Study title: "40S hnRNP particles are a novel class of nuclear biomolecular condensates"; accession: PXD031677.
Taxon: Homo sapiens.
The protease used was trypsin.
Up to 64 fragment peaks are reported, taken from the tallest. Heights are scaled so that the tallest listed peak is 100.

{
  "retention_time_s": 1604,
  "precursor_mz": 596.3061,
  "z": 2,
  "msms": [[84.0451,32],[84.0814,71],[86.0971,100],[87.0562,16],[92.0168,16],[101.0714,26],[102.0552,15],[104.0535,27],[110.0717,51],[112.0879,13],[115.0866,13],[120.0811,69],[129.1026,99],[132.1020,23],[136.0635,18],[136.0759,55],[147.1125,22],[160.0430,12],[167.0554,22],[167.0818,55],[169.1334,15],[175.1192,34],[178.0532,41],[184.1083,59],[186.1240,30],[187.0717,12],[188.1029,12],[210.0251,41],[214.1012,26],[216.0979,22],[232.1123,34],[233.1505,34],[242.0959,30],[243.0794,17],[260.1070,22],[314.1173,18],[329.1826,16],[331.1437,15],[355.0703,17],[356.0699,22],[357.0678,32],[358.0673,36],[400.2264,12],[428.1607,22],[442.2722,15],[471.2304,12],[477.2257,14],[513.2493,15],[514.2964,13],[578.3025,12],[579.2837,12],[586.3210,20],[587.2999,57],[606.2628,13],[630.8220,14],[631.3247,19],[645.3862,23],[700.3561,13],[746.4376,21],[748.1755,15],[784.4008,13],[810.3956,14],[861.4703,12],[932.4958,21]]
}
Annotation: 132.10 y1 | 233.15 y2 | 645.39 y6 | 746.44 y7 | 861.47 y8 | 932.50 y9 | 260.11 b2 | 331.14 b3 | 329.18 y3-H2O | 442.27 y4-H2O | 242.10 b2-H2O | 243.08 b2-NH3 | 314.12 b3-NH3 | 428.16 b4-H2O | 471.23 b9-H2O^2+ | 101.07 a1 | 232.11 a2 | 587.30 precursor-H2O^2+ | 84.05 Q-NH3 immonium | 84.08 K-NH3 immonium | 86.10 L/I immonium | 87.06 N immonium | 104.05 M immonium
Peptide candidates:
1. QMADTGKLNTL [very high]
Formula: C49H86N14O18S | Calculated mass: 1190.5965 Da | Cleavages seen: 6 of 10 | Source protein: Heterogeneous nuclear ribonucleoprotein U (HNRNPU, Q00839) | Taxon: Homo sapiens | Peptide ends: one end was not made by the enzyme